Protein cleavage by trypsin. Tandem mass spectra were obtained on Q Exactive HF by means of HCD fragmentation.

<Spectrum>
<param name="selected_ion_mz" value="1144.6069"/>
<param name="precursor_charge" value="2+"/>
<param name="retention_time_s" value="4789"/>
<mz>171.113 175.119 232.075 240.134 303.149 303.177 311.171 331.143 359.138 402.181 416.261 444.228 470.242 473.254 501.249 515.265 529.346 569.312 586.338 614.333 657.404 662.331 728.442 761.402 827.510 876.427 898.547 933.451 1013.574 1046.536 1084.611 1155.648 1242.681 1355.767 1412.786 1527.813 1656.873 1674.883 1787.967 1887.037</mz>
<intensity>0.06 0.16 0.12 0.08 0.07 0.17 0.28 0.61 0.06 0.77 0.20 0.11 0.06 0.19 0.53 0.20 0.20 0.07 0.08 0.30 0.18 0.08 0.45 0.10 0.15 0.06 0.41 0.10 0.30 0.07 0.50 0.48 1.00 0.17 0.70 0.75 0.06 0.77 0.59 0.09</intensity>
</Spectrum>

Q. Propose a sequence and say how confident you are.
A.
#1 AVC[Carbamidomethyl]AVLFDGLSAADAVAQLLQR: 0.99

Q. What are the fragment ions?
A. 171.113 (b2) | 175.119 (y1) | 232.075 (int(C[Carbamidomethyl]A)) | 303.149 (a3) | 303.177 (y2) | 331.143 (b3) | 402.181 (b4) | 416.261 (y3) | 444.228 (int(C[Carbamidomethyl]AVL)) | 473.254 (a5) | 501.249 (b5) | 529.346 (y4) | 586.338 (a6) | 614.333 (b6) | 657.404 (y5) | 728.442 (y6) | 761.402 (b7) | 827.510 (y7) | 876.427 (b8) | 898.547 (y8) | 933.451 (b9) | 1013.574 (y9) | 1046.536 (b10) | 1084.611 (y10) | 1155.648 (y11) | 1242.681 (y12) | 1355.767 (y13) | 1412.786 (y14) | 1527.813 (y15) | 1656.873 (y16-H2O) | 1674.883 (y16) | 1787.967 (y17) | 1887.037 (y18)

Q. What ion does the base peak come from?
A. Assignment for m/z 1242.681: y12, i.e. the last 12 residues (SAADAVAQLLQR), charge 1+.